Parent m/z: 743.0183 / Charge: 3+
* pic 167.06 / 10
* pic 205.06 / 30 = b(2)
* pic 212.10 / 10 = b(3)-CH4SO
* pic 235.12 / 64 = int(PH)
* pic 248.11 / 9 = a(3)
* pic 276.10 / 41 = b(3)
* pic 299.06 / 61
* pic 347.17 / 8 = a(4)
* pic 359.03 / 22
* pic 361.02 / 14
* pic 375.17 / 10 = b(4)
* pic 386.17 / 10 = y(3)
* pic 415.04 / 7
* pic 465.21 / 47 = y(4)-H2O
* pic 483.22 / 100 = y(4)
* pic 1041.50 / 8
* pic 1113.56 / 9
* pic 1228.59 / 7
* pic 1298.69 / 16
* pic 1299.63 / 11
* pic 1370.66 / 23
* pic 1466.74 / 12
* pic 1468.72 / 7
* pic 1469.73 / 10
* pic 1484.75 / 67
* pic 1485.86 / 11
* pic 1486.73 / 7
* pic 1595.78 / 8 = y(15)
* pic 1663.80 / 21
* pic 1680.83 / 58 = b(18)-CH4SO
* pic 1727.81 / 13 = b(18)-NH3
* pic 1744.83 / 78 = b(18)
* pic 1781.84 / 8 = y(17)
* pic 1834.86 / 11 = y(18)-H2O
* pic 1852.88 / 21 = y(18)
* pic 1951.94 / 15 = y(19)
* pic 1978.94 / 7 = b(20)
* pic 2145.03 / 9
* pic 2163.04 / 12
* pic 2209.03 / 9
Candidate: M[+15.9949]GAVAADKGKKNAGNAEDPHTE - probable
PTMs: oxidation on M1 | Chemical formula: C90H147N29O35S | Calculated mass: 2226.0335 Da | Mass error: -0.2 ppm | Bonds covered: 8 of 21 | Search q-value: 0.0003 | Protein match: BAG family molecular chaperone regulator 3 (BAG3, O95817) | Species: Homo sapiens | Observed mass: 2226.033 Da

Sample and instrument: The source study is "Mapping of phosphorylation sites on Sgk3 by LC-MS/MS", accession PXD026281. In terms of species, the sample is from Homo sapiens. Experimental condition: strain: HEK 293T cells (expression host); material: purified recombinant Sgk3 protein; extract: GluC digest. Enzymatic digestion was performed using Glu-C. Mass spectrometer used: Q Exactive. These are deconvoluted peaks, so an ion of higher charge, the precursor included, can appear at its 1+ m/z.